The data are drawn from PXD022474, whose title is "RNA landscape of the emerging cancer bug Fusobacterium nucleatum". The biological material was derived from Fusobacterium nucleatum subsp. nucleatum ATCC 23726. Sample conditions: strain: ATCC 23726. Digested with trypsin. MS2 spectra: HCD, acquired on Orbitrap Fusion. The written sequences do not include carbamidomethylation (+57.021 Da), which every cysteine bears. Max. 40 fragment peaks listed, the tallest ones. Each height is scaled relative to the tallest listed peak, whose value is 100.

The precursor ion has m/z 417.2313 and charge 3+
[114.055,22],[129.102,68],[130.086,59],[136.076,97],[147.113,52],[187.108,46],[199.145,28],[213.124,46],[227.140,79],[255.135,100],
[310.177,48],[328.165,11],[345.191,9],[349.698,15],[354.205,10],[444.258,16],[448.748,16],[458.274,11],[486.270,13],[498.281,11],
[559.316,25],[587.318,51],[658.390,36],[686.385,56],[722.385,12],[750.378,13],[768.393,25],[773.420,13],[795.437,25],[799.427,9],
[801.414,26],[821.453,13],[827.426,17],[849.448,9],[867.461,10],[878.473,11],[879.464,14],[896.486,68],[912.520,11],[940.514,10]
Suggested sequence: (+26.02)-IDVTSRLEYK (high, 85%)
Modified residues: an acetaldehyde adduct on the N-terminus | Precursor error: +0.5 ppm | Matched intensity: 62% | Bond coverage: 6 of 9 | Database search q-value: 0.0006 | Protein: Major outer membrane protein (HMPREF0397_1003, D5RCR8) | Protein's organism: Fusobacterium nucleatum
Peak annotations:
y1 147.113
y2 310.177
y6 795.437
y7 896.486
y7^2+ 448.748
y8^2+ 498.281
b2 255.135
b3 354.205
b6^2+ 349.698
b8 940.514
y1-H2O 129.102
y1-NH3 130.086
y7-H2O 878.473
y7-NH3 879.464
a2 227.140
a8 912.520
TSR internal 345.191
VTSR internal 444.258
TSRL internal 458.274
SRLE internal 486.270
imm Y 136.076